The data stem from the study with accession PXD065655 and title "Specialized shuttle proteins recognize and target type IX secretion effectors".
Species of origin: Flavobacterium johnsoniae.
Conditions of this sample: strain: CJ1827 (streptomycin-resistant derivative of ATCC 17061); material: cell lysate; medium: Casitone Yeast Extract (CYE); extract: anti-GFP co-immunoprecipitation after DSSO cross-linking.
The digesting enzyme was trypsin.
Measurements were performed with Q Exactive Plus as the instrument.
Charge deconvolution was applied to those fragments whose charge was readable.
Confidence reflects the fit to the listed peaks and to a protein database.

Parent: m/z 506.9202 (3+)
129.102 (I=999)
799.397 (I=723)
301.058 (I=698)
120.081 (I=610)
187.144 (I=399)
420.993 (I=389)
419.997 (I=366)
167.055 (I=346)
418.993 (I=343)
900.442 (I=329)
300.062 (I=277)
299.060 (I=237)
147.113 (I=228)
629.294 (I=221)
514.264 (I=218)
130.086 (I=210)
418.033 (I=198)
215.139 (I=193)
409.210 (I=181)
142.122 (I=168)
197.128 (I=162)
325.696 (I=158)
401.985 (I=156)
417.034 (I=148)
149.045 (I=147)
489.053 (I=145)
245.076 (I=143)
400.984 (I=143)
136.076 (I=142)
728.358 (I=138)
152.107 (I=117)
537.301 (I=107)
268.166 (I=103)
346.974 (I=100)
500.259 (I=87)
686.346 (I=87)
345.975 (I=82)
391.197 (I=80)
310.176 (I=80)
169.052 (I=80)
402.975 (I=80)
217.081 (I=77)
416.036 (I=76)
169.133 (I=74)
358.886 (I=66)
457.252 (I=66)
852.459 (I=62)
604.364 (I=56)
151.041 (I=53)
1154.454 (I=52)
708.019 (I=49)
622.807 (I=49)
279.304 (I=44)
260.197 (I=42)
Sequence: FKDEFSDLKFDK
P(correct): 99%
Alternative assignments: none in contention
Mods: none; Molecular formula: C71H103N15O22; Theoretical neutral mass: 1517.7402 Da; Mass error: -0.9 ppm; Bonds covered: 7 of 11
Assignments:
120.08 Imm-F
129.10 y1-H2O
130.09 y1-NH3
147.11 y1
325.70 y5²⁺
391.20 b3
409.21 y3
500.26 y8²⁺
537.30 y4
686.35 y11²⁺